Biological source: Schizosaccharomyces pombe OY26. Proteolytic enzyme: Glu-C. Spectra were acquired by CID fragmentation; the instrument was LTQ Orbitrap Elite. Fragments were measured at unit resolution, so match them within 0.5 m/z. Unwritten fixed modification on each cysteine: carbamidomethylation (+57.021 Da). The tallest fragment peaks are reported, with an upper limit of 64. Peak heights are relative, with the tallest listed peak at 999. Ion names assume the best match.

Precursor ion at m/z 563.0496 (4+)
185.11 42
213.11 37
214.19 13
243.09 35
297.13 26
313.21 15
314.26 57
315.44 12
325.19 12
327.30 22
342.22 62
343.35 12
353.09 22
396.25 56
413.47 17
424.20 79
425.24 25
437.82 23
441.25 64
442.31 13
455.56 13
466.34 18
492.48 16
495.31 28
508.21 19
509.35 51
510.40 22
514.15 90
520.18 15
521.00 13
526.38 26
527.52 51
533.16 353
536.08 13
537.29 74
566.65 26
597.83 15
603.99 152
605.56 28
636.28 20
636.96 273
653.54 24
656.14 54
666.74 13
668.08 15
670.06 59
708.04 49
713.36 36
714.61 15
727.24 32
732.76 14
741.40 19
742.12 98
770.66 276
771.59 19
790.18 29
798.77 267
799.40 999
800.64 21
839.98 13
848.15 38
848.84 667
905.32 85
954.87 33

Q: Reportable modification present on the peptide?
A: No.

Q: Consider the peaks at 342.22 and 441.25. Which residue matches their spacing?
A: Observed 99.03, residue mass 99.07, matched to valine (V).

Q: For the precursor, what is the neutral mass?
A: 2248.169 Da, calculated as (m/z − 1.00728) × 4.

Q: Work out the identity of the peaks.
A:
y11++	605.56
y13++ +DT	713.36
y14++ +G	742.12
y15++ +G	770.66
y15+++	514.15
y16++ +G	798.77
y16+++	533.16
y17++ +V	848.84
y18++ +I	905.32
y18+++	603.99
y19+++ +V	636.96
b3 +AGN	243.09
b4 +V	342.22
b5 +V	441.25
b7 +IV	653.54
b5-NH3	424.20
b6-NH3	537.29
b5-NH3 isotope	425.24
b5 isotope	442.31

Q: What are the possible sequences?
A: AGNVVIVGGGDTATVAKKYGKED (confidence 0.99)